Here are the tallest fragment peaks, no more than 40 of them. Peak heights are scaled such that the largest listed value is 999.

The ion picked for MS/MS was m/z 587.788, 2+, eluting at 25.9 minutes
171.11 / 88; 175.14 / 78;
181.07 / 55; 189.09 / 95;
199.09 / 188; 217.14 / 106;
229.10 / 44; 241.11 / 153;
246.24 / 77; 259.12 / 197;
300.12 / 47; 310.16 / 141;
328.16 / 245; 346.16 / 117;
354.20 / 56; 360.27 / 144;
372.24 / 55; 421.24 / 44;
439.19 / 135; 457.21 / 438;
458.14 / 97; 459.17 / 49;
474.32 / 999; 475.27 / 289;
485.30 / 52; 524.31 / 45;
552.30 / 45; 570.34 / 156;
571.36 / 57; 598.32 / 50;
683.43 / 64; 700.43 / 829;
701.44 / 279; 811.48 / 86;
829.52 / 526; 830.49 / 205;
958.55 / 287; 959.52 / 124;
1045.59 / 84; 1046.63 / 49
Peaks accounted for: {"175.14": "y1", "246.24": "y2", "360.27": "y3", "474.32": "y4", "700.43": "y6", "829.52": "y7", "958.55": "y8", "1045.59": "y9", "217.14": "b2", "346.16": "b3", "475.27": "b4", "701.44": "b6", "229.10": "y2-NH3", "811.48": "y7-H2O", "199.09": "b2-H2O", "328.16": "b3-H2O", "457.21": "b4-H2O", "189.09": "a2", "570.34": "b5-H2O or y5-NH3", "458.14": "b4-H2O iso1", "830.49": "y7 iso1", "959.52": "y8 iso1", "1046.63": "y9 iso1"}
Candidate sequences:
1. ESEELINNAR | firm
Modifications: none
Formula: C47H79N15O20
Explained intensity: 81%
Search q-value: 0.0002
Precursor neutral mass: 1173.561 Da
Stretches of unproven order: none

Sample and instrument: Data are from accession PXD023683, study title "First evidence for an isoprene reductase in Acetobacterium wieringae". Experimental condition: organism: enrichment culture (Acetobacterium wieringae and Comamonas sp.); material: cells; medium: H2/bicarbonate minimal medium; treatment: no isoprene; time: 10 days. The protease here was trypsin. Which instrument and fragmentation? Orbitrap Fusion Lumos and HCD. Low-resolution MS/MS; allow 0.5 m/z on fragment masses.